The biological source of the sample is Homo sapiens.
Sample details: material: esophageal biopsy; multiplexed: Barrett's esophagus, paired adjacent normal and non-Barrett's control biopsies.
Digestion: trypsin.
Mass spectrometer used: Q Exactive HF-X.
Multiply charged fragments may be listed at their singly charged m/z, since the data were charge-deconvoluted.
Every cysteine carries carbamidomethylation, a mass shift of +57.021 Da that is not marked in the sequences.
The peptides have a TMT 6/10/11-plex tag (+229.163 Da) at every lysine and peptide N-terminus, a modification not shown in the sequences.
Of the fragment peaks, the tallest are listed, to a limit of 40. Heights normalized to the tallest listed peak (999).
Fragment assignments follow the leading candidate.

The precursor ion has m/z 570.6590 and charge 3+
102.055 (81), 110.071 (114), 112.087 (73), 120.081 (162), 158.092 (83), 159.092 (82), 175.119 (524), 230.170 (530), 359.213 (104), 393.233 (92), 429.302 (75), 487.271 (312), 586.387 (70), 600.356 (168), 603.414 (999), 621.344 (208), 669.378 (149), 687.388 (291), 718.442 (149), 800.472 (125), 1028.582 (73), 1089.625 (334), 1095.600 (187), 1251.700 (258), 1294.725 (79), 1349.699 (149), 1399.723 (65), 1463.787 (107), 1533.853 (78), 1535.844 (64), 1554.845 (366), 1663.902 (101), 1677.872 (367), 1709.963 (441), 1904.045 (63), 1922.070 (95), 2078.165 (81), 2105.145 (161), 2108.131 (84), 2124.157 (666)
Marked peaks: [(230.17, "cleaved tag"), (175.12, "y1"), (1709.96, "precursor"), (1089.63, "y6"), (621.34, "b3"), (393.23, "b1"), (158.09, "y1-17"), (159.09, "immonium W"), (102.06, "immonium E"), (112.09, "immonium R-17"), (1535.84, "b8")]
Possible sequences:
  YIDWEKLER | 90%
Theoretical neutral mass: 1708.9554 Da | Bond coverage: 3 of 8 | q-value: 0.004 | Source protein: Protein kinase C beta type (PRKCB, P05771) | Residues: 602-610 | Organism: Homo sapiens | Measured neutral mass: 1708.955 Da